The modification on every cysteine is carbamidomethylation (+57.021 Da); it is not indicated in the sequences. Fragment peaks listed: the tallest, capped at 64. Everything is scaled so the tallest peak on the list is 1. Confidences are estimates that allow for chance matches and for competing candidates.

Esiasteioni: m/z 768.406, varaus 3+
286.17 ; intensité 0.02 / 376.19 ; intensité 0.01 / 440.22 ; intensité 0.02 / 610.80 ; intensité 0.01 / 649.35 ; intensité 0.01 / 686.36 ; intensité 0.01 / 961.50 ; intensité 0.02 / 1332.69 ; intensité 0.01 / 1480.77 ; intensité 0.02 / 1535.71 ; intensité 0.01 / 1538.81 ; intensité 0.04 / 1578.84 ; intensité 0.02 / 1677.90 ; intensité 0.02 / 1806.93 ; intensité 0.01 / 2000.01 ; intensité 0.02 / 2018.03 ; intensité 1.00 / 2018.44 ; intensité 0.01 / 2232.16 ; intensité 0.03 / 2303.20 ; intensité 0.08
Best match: AK[hydroxyisobutyryl]PNEVVFLDDFGSNLKPAR (0.40)
Annotation: 286.17: b2+, 376.19: internal FLD, 440.22: internal PNEV, 1332.69: y12+, 1578.84: y14+, 1677.90: y15+, 1806.93: y16+, 2000.01: y18-H2O+, 2018.03: y18+, 2232.16: y19+, 2303.20: precursor+

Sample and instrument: The sample was obtained from Mus musculus. Sample conditions: material: kidney. For digestion, trypsin was used. MS instrument: timsTOF Pro. Peaks come from MaxQuant's processed lists, in which most multiply charged fragments are given as 1+.